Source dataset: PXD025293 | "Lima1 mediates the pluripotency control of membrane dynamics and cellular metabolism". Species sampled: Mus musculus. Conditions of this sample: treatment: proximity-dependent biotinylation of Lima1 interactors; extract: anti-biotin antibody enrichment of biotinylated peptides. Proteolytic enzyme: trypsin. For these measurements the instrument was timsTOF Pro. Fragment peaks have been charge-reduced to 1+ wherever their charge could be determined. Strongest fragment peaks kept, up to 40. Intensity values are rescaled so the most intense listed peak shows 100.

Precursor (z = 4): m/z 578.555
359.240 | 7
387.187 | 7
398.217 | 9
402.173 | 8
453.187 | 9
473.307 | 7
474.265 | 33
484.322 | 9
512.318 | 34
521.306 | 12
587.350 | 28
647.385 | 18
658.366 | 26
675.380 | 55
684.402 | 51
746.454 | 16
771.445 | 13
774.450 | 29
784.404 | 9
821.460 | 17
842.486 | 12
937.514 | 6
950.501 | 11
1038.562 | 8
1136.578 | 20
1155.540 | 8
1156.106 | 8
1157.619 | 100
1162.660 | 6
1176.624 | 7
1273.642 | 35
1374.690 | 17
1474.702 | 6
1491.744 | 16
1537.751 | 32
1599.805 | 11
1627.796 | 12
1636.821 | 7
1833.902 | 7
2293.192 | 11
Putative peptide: RLLEYVYTHWEHPLDALR
Probability: 99%
Modified residues: none | Formula: C108H159N29O28 | Cleavages seen: 12 of 17 | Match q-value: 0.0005 | Species: Mus musculus
Annotated peaks: y3 (359.240) | int(YTH) (402.173) | int(HWE) (453.187) | y4 (474.265) | a4 (484.322) | b4 (512.318) | y5 (587.350) | a5 (647.385) | b5 (675.380) | y6 (684.402) | a6 (746.454) | b6 (774.450) | y7 (821.460) | b7 (937.514) | y8 (950.501) | b8 (1038.562) | y9 (1136.578) | parent(2+) (1156.106) | y10 (1273.642) | y11 (1374.690) | y12 (1537.751) | a12 (1599.805) | b12 (1627.796) | y13 (1636.821)